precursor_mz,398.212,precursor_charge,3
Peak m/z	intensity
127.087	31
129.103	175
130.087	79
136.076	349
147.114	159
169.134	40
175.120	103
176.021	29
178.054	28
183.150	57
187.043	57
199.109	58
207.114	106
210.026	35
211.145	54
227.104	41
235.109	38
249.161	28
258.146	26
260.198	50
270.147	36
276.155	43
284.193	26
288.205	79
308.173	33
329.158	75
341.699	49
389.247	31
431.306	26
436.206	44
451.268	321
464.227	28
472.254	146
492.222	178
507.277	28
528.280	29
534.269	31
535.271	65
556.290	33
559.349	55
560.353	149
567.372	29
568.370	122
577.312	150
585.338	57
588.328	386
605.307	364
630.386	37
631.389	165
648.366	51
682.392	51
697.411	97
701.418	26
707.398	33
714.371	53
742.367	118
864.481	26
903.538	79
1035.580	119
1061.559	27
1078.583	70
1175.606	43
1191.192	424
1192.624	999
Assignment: [+57.0215]-RDYLHYIR, 0.35 or RD[+57.0215]YLHYIR, 0.30
Precursor neutral mass: 1191.614 Da
Annotated peaks, taking the likeliest candidate:
  136.076 imm(Y)
  175.120 y(1)
  288.205 y(2)
  329.158 b(2)
  451.268 y(3)
  464.227 a(3)
  492.222 b(3)
  577.312 a(4)
  588.328 y(4)
  605.307 b(4)
  701.418 y(5)
  714.371 a(5)
  742.367 b(5)
  864.481 y(6)
  1192.624 precursor

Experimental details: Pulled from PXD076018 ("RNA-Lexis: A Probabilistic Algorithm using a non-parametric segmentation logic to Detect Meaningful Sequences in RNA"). The biological material was derived from Homo sapiens. Protease for the digest: trypsin. Acquisition instrument: Orbitrap Exploris 480. The software merged each recognised isotope cluster into one peak at charge 1.